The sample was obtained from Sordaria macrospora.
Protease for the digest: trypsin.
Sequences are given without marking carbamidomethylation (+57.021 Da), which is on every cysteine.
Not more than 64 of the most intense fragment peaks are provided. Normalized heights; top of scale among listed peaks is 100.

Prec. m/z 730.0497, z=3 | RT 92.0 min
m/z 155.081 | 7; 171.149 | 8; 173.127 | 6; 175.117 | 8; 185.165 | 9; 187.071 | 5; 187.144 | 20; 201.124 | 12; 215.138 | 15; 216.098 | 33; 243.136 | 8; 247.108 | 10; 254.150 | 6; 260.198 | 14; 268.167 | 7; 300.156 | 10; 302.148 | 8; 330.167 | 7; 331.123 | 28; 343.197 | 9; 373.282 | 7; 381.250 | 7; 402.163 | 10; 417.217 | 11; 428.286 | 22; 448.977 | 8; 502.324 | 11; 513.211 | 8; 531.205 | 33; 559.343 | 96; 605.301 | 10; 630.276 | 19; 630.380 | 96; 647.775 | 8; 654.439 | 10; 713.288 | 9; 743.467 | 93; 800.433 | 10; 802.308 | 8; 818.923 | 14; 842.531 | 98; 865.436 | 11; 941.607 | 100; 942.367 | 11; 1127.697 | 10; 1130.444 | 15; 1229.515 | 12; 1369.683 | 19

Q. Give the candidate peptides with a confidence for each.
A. SQDAEVGDGTTSVVVLAGEILK
P(correct): 0.99

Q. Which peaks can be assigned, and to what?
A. 260.198 y2+, 373.282 y3+, 187.144 y3++, 502.324 y4+, 559.343 y5+, 630.380 y6+, 743.467 y7+, 842.531 y8+, 941.607 y9+, 1127.697 y11+, 216.098 b2+, 331.123 b3+, 402.163 b4+, 531.205 b5+, 630.276 b6+, 802.308 b8+, 942.367 b10-H2O+, 1130.444 b12-H2O+, 1229.515 b13-H2O+, 187.071 int DA, 215.138 int EI-CO, 243.136 int EI, 300.156 int AEV

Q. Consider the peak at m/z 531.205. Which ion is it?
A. It is b5+ at m/z 531.205: the first 5 residues (SQDAE), charge 1+.

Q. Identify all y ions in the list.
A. y2, y3, y4, y5, y6, y7, y8, y9 and y11.

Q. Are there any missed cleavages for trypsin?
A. None.

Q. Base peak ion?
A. At m/z 941.607 the ion is y9+, which denotes the last 9 residues (VVLAGEILK), charge 1+.